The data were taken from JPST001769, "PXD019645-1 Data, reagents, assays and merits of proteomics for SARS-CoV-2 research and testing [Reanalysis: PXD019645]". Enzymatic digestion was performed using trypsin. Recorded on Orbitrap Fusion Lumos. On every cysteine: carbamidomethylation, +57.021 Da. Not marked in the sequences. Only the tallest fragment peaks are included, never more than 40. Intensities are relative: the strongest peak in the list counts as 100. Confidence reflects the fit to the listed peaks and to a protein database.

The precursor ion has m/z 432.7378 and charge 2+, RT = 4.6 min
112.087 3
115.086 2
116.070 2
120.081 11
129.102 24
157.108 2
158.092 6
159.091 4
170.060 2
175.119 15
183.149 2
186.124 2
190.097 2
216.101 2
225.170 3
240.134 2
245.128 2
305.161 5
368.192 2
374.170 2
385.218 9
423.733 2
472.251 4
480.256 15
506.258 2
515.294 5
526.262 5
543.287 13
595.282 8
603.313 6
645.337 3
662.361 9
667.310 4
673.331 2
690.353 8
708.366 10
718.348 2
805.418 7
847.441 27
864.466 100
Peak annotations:
  175.119 y1
  480.256 y4
  595.282 y5
  708.366 y6
  385.218 b3
  472.251 b4
  543.287 b5
  690.353 b6
  157.108 y1-H2O
  158.092 y1-NH3
  305.161 y2-NH3
  368.192 b3-NH3
  526.262 b5-NH3
  673.331 b6-NH3
  515.294 a5
  662.361 a6
  423.733 prec-H2O++
  864.466 prec
  112.087 imm R-NH3
  120.081 imm F
Assignment: RLDSAFR (confidence 99%)
Mods: none | Precursor mass error: -0.3 ppm | Bond coverage: 6 of 6 | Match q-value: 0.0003 | Neutral mass: 863.461 Da